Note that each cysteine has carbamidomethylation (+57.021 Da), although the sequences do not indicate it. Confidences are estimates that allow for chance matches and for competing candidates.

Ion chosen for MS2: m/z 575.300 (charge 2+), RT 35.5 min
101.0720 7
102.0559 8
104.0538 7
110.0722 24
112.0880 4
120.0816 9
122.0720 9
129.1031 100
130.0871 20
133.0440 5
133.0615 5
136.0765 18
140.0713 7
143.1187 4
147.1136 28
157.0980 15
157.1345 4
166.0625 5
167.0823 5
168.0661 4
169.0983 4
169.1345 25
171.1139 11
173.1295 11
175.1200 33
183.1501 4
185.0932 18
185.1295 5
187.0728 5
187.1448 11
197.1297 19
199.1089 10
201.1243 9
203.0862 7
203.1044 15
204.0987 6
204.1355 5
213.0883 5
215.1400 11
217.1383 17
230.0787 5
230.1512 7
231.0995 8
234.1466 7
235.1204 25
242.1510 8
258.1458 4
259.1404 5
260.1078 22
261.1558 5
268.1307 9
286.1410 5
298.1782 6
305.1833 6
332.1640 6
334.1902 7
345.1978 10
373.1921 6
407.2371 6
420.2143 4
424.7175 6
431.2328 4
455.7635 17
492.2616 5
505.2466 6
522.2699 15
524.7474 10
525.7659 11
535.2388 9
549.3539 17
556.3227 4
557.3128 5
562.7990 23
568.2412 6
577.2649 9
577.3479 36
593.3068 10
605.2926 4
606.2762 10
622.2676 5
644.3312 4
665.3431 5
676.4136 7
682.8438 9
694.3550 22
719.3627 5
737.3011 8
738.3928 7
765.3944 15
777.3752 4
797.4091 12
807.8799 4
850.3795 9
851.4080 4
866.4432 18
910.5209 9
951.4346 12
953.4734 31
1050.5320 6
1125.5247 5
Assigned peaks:
175.12  y1 +R
522.27  y4 +PSY
593.31  y5 +A
694.36  y6 +T
765.39  y7 +A
866.44  y8 +T
953.47  y9 +S
1050.53  y10 +P
525.77  y10++
197.13  b2 +VP
505.25  y4-NH3
424.72  y8-H2O++
169.13  a2
268.13  int(PST-H2O)
286.14  int(PST)
112.09  R-NH3 immonium
136.08  Y immonium
Possible sequences:
#1 VPSTATAPSYR (99%)
Calculated monoisotopic mass: 1148.5826 Da; Intensity explained: 23%; From protein: mRNA-decapping enzyme subunit 1 (CAALFM_C105420WA, Q5A2B8); Location: 81-91; Measured neutral mass: 1148.585 Da

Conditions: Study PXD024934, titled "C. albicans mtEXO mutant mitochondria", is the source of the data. The sample comes from Candida albicans. Sample conditions: material: isolated mitochondria; extract: FASP trypsin digest. Proteins were subjected to digestion with trypsin. Acquired on LTQ Orbitrap Elite with HCD.